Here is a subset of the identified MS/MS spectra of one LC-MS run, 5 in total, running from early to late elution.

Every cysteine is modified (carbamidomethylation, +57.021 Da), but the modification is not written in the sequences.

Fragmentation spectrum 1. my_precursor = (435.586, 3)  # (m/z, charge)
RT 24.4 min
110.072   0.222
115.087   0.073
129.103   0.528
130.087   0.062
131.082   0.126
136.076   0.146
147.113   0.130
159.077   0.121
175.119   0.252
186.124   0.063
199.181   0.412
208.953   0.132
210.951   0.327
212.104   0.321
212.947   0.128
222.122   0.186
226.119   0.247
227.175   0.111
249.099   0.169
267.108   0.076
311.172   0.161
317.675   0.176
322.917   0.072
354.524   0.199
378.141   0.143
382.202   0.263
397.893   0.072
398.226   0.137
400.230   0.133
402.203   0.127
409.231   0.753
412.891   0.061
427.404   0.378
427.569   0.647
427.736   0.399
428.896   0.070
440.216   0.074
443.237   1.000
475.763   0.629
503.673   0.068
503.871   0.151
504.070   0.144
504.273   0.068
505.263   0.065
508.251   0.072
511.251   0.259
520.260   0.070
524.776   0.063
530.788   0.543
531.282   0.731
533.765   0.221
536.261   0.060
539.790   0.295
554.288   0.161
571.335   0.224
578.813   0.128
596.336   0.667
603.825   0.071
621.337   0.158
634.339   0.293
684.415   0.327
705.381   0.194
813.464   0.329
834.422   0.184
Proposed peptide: ILQHELKPNGR (prob. 99%)
Explained intensity: 48% | Organism: Homo sapiens
Assigned peaks: 175.119 is y1; 443.237 is y4; 222.122 is y4^2+; 571.335 is y5; 684.415 is y6; 813.464 is y7; 475.763 is y8^2+; 539.790 is y9^2+; 596.336 is y10^2+; 397.893 is y10^3+; 227.175 is b2; 621.337 is b5; 311.172 is b5^2+; 398.226 is y7-18^2+; 530.788 is y9-18^2+; 531.282 is y9-17^2+; 199.181 is a2; 212.104 is int(PN); 249.099 is int(HE-18); 267.108 is int(HE); 508.251 is int(LQHE); 110.072 is Imm-H

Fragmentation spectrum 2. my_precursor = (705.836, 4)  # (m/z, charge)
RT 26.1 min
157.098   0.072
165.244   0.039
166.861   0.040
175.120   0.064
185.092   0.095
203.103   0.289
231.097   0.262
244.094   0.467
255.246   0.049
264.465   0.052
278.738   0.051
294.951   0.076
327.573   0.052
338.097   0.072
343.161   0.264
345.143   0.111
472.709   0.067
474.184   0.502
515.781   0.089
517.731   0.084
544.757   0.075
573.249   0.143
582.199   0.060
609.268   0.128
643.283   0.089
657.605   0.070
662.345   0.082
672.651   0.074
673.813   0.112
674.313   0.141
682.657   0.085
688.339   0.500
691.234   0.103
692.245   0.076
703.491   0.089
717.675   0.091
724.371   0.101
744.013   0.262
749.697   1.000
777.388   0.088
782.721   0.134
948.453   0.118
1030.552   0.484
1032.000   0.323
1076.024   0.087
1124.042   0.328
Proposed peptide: TENEVPSPASSHHSSNQPASLTEEKR selected as M+1 (prob. 90%)
Explained intensity: 68% | Organism: Homo sapiens
Assigned peaks: 175.120 is y1; 662.345 is y5; 1030.552 is y9; 515.781 is y9^2+; 1032.000 is y19^2+; 688.339 is y19^3+; 1124.042 is y21^2+; 749.697 is y21^3+; 782.721 is y22^3+; 231.097 is b2; 345.143 is b3; 474.184 is b4; 573.249 is b5; 203.103 is a2; 157.098 is int(PS-28); 185.092 is int(PS); 244.094 is int(EN); 343.161 is int(NEV)

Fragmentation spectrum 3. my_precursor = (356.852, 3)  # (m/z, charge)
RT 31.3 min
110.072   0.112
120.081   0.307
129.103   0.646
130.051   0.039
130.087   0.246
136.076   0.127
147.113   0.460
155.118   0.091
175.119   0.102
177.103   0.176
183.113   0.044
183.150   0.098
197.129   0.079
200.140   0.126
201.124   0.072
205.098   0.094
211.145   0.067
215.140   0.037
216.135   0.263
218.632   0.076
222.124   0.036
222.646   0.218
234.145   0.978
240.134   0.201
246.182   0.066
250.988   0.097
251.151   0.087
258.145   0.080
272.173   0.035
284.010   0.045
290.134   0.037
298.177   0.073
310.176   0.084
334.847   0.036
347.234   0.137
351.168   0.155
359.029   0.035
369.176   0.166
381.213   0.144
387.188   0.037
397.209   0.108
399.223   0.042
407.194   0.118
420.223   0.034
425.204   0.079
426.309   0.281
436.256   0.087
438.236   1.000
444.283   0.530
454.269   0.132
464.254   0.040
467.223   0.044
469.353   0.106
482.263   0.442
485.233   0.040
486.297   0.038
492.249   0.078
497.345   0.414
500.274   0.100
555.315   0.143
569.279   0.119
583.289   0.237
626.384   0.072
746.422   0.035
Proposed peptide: EKELMGFSK (prob. 99%)
Explained intensity: 53% | Organism: Homo sapiens
Assigned peaks: 147.113 is y1; 234.145 is y2; 381.213 is y3; 438.236 is y4; 569.279 is y5; 258.145 is b2; 387.188 is b3; 500.274 is b4; 129.103 is y1-18; 130.087 is y1-17; 216.135 is y2-18; 420.223 is y4-18; 240.134 is b2-18; 369.176 is b3-18; 482.263 is b4-18; 177.103 is int(GF-28); 205.098 is int(GF); 120.081 is Imm-F

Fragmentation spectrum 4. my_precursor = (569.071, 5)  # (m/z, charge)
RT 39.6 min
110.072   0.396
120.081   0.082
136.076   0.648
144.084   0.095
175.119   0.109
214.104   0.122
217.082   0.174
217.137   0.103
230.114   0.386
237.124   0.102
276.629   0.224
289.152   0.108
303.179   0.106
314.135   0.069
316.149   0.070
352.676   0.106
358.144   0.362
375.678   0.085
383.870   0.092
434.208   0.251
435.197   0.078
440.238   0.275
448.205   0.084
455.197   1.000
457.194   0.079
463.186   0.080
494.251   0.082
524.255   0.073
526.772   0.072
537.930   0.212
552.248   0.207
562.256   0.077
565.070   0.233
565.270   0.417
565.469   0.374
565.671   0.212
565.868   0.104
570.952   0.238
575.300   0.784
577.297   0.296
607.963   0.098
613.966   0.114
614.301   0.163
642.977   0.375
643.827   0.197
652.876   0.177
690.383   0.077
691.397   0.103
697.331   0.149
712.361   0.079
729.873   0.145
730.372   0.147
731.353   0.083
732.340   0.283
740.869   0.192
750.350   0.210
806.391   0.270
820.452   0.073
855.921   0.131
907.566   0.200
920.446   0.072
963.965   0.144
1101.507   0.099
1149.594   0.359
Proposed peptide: [+42.0106]-MEGPPPTYSEVMGHHPGASFLHHQR (prob. 90%)
Explained intensity: 54% | Organism: Homo sapiens
Assigned peaks: 175.119 is y1; 303.179 is y2; 440.238 is y3; 577.297 is y4; 289.152 is y4^2+; 690.383 is y5; 526.772 is y9^2+; 1149.594 is y10; 575.300 is y10^2+; 383.870 is y10^3+; 643.827 is y11^2+; 712.361 is y12^2+; 740.869 is y13^2+; 494.251 is y13^3+; 806.391 is y14^2+; 537.930 is y14^3+; 855.921 is y15^2+; 570.952 is y15^3+; 920.446 is y16^2+; 613.966 is y16^3+; 963.965 is y17^2+; 642.977 is y17^3+; 697.331 is y18^3+; 565.469 is p-18^5+; 217.082 is int(SE); 316.149 is int(SEV); 463.186 is int(MGHH); 110.072 is Imm-H; 120.081 is Imm-F; 136.076 is Imm-Y; 565.671 is p-18^5+ isotope; 565.868 is p-18^5+ 2nd isotope; 614.301 is y16^3+ isotope

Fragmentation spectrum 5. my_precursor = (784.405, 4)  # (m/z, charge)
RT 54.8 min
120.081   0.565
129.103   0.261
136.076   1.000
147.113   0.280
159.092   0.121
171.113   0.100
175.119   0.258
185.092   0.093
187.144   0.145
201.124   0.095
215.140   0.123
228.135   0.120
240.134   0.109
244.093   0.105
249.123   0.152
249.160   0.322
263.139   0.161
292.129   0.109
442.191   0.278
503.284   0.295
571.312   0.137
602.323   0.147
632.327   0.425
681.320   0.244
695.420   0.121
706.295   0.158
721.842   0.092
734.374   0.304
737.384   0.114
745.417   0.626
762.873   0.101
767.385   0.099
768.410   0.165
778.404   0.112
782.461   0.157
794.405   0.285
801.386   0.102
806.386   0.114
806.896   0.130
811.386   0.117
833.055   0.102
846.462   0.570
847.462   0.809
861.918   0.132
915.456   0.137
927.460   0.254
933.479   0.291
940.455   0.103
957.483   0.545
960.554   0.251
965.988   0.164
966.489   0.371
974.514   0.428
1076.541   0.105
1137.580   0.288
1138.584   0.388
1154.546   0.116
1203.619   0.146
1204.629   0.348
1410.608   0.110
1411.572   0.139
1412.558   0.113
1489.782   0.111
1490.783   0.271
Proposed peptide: YIKDDVILNEPSADAPAALYQTIEENIK selected as M+1 (prob. 90%)
Explained intensity: 66% | Organism: Homo sapiens
Assigned peaks: 147.113 is y1; 503.284 is y4; 632.327 is y5; 745.417 is y6; 846.462 is y7; 974.514 is y8; 1137.580 is y9; 1489.782 is y13; 965.988 is y18^2+; 734.374 is b6; 847.462 is b7; 960.554 is b8; 1203.619 is b10; 602.323 is b10^2+; 129.103 is y1-18; 957.483 is y8-17; 933.479 is b18-18^2+; 249.160 is a2; 185.092 is int(PS); 187.144 is int(TI-28); 215.140 is int(TI); 228.135 is int(LN); 240.134 is int(APA); 244.093 is int(NE); 292.129 is int(YQ); 442.191 is int(PSADA); 136.076 is Imm-Y; 966.489 is y18^2+ isotope; 1138.584 is y9 isotope; 1204.629 is b10 isotope; 1490.783 is y13 isotope

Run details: The analysed material came from Homo sapiens. Digestion protease: trypsin. The technique used to fragment the peptides was HCD.